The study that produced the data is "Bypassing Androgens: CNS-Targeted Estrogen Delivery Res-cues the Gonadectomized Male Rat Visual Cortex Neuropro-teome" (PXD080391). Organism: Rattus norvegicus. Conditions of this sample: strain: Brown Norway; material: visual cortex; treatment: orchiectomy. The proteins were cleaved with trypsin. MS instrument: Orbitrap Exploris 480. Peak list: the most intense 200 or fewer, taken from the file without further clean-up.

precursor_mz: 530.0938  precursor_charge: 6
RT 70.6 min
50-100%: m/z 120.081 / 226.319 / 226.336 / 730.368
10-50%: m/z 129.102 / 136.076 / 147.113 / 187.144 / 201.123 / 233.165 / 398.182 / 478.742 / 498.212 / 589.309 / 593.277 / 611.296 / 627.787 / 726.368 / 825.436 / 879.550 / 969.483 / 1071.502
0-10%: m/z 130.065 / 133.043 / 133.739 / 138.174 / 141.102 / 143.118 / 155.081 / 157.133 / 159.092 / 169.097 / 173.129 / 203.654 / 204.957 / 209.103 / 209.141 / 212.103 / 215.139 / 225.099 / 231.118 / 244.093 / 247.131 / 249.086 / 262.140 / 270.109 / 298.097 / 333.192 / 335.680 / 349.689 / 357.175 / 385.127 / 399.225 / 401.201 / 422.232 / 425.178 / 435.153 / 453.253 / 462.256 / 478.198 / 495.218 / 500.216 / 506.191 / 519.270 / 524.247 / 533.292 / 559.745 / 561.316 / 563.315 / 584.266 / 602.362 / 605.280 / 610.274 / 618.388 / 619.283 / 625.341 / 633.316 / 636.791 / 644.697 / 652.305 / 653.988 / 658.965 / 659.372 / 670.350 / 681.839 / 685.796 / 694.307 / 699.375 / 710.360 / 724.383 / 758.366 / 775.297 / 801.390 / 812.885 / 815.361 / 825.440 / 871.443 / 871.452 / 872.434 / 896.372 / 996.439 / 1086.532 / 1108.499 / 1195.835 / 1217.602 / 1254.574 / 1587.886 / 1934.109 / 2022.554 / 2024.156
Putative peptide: FLSHC[+57.0215]LLVTLAC[+57.0215]HHPGDFTPAMHASLDK (0.90)
Mods: carbamidomethylation on C5 and carbamidomethylation on C12; Calculated monoisotopic mass: 3174.5202 Da; Error: -0.3 ppm; Share of listed intensity explained: 28%; Bonds covered: 12 of 27; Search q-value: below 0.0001; Measured neutral mass: 3174.519 Da; Order taken from the database: F1-L6, V8-L10, A11-D17, F18-T19, S25-L26
What each peak is: y1 +K at 147.113 | y2 +D at 262.140 | y4 +SL at 462.256 | y5 +A at 533.292 | y6 +H at 670.350 | y6 2+ at 335.680 | y7 +M at 801.390 | y7 2+ at 401.201 | y8 +A at 872.434 | y9 +P at 969.483 | y11 +FT at 1217.602 | y18 2+ at 996.439 | b6 at 758.366 | b7 +L at 871.452 | y1-H2O at 129.102 | a2 at 233.165 | internal PGD at 270.109 | internal SHC[+57.0215] at 385.127 | internal LSHC[+57.0215] at 498.212 | internal AC[+57.0215]HH at 506.191 | immonium F at 120.081 | immonium C(cam) at 133.043
Probable co-eluting peptide: RGDFIHVMDNSDPNWWK, charge 4, m/z 530.00; its peaks: y2 at 333.192 | y3 at 519.270 | b5 at 589.309 | y4 at 633.316 | b6 at 726.368 | y5 at 730.368 | b7 at 825.436 | b9 at 1071.502